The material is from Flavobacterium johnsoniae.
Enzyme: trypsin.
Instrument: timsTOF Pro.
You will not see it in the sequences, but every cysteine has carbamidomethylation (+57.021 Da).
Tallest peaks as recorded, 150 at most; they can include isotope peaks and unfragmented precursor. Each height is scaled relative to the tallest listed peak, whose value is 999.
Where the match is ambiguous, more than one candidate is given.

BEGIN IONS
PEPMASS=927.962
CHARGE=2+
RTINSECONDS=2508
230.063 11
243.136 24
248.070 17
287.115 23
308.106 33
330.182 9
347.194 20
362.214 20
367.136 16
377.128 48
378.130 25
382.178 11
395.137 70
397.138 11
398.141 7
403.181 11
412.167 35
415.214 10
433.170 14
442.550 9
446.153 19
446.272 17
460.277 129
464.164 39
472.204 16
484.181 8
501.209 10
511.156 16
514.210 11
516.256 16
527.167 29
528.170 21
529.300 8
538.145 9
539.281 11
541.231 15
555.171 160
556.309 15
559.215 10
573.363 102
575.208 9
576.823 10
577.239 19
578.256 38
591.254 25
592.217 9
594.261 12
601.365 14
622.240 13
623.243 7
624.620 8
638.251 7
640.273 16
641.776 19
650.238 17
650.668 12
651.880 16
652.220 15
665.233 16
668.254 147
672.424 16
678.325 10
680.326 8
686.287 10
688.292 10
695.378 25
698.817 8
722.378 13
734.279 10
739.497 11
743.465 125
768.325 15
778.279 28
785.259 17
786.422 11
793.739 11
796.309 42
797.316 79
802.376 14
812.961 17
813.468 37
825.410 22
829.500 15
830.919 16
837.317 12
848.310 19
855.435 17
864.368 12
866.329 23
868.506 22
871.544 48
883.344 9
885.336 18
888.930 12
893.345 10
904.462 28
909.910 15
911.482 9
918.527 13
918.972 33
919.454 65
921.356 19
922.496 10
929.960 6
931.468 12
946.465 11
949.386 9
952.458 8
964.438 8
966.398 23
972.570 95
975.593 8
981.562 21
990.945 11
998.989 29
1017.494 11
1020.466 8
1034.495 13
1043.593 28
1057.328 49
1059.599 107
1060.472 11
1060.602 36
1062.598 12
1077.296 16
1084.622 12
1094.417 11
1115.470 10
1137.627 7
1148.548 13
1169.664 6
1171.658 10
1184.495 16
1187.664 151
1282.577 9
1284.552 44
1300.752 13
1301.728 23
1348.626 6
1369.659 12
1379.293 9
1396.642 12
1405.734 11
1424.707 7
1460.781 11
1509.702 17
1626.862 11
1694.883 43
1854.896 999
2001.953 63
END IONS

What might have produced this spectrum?
CSFCIQSTQAVILEAK
Est. probability: 99%
Next best: none

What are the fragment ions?
347.194 = y3; 460.277 = y4; 573.363 = y5; 672.424 = y6; 743.465 = y7; 972.570 = y9; 1059.599 = y10; 1187.664 = y11; 1300.752 = y12; 1460.781 = y13; 1694.883 = y15; 248.070 = b2; 395.137 = b3; 555.171 = b4; 668.254 = b5; 796.309 = b6; 883.344 = b7; 1282.577 = b11; 1169.664 = y11-H2O; 722.378 = y13-NH3++; 230.063 = b2-H2O; 377.128 = b3-H2O; 650.238 = b5-H2O; 866.329 = b7-NH3; 966.398 = b8-H2O; 919.454 = precursor-NH3++; 378.130 = b3-H2O isotope; 1060.602 = y10 isotope

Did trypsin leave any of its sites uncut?
Missed sites: 0.

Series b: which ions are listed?
b2, b3, b4, b5, b6, b7 and b11.

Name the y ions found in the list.
y3, y4, y5, y6, y7, y9, y10, y11, y12, y13 and y15.